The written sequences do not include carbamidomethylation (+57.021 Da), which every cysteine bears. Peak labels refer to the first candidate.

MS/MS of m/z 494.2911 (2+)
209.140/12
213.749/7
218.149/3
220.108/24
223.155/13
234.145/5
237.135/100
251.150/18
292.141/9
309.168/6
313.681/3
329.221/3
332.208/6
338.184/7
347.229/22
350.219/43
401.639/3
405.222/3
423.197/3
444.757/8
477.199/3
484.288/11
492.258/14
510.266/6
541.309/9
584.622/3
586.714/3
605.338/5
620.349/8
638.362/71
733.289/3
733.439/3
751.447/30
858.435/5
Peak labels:
347.229: y(2)
484.288: y(3)
541.309: y(4)
638.362: y(5)
751.447: y(6)
444.757: y(7)++
237.135: b(2)
350.219: b(3)
329.221: y(2)-H2O
332.208: b(3)-H2O
209.140: a(2)
223.155: int HL-CO
251.150: int HL
292.141: int PGH
338.184: int HK[+72.0211]
405.222: int HLPG
492.258: int PGHK[+72.0211]
Matches: {"VHLPGHK[+72.0211]K": 0.75}
Precursor neutral mass: 986.568 Da

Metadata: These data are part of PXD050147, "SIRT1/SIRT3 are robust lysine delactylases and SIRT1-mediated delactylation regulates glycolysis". The sample derives from Homo sapiens. Sample conditions: strain: HepG2; material: cells; health: hepatoblastoma; genotype: SIRT1 knockout; extract: lysine lactylation peptide enrichment (pan anti-Kla). Proteins were subjected to digestion with trypsin. The instrument was Q Exactive HF, and the fragmentation method was HCD.